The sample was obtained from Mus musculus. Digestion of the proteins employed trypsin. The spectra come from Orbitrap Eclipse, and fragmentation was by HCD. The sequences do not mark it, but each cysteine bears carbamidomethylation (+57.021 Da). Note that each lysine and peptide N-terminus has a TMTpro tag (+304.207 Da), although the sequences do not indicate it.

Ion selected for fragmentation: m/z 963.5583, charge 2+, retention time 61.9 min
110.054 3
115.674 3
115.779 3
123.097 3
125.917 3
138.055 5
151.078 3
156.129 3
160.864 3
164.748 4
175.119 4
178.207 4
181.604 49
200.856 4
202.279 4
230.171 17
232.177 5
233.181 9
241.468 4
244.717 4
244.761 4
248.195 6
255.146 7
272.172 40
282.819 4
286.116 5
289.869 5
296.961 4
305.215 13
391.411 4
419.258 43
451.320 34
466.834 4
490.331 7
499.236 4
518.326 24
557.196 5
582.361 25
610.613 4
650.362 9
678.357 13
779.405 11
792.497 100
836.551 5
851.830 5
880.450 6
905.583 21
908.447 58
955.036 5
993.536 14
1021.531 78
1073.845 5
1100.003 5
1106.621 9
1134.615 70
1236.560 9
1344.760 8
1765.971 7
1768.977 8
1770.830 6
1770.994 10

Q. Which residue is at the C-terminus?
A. Residue: lysine (K).

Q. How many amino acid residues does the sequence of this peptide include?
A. 11 residues in total.

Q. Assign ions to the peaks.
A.
  451.320 y1
  582.361 y2
  792.497 y4
  905.583 y5
  419.258 b1
  518.326 b2
  678.357 b3
  779.405 b4
  908.447 b5
  1021.531 b6
  1134.615 b7
  1344.760 b9
  490.331 a2
  650.362 a3
  880.450 a5
  993.536 a6
  1106.621 a7
  955.036 prec-NH3++
  305.215 tag ion

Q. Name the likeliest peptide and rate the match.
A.
* NVCTELLPIMK 0.99

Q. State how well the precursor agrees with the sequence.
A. A theoretical m/z of 963.5560 puts the error at +2.3 ppm.

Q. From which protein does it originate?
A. Carbonyl reductase [NADPH] 3 (Cbr3, Q8K354), residues 120 to 130.

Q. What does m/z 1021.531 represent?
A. You are looking at b6 at m/z 1021.531, which corresponds to the first 6 residues (NVCTEL), charge 1+.